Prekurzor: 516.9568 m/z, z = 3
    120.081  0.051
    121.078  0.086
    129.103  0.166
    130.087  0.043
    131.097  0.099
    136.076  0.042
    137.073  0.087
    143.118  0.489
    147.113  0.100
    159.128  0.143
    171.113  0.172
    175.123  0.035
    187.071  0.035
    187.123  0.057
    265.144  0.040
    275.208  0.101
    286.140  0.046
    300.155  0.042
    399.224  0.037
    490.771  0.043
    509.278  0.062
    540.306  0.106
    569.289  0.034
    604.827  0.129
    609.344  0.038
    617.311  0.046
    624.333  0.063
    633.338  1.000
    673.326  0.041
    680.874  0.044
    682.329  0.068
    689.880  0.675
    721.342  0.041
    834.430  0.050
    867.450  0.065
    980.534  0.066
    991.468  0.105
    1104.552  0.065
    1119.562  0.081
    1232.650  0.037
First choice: GLIGEVIC[Carbamidomethyl]RFEKK (high, 99%)
Modified residues: carbamidomethylation on C8
Molecular formula: C69H117N19O19S
Calculated mass: 1547.8494 Da
Precursor mass error: -0.5 ppm
Matched intensity: 73%
Taxon: Arabidopsis thaliana
Residues whose order the peaks leave open: G1-L2, C8-E11
Marked peaks: 120.081 is imm. F, 129.103 is y1-H2O, 130.087 is y1-NH3, 143.118 is a2, 147.113 is y1, 171.113 is b2, 187.071 is internal GE, 275.208 is y2, 286.140 is internal GEV, 300.155 is internal IGE, 399.224 is internal IGEV, 490.771 is y7(2+), 540.306 is y8(2+), 604.827 is y9(2+), 624.333 is y10-H2O(2+), 633.338 is y10(2+), 680.874 is y11-H2O(2+), 689.880 is y11(2+), 867.450 is y6, 980.534 is y7

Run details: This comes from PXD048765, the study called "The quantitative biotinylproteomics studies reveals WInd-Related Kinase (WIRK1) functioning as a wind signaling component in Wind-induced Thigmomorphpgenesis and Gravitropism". The sample was sourced from Arabidopsis thaliana. Sample conditions: material: aerial parts; treatment: wind 4 m/s for 5 min; genotype: MKK1-TurboID transgenic. The data come from Orbitrap Fusion Lumos.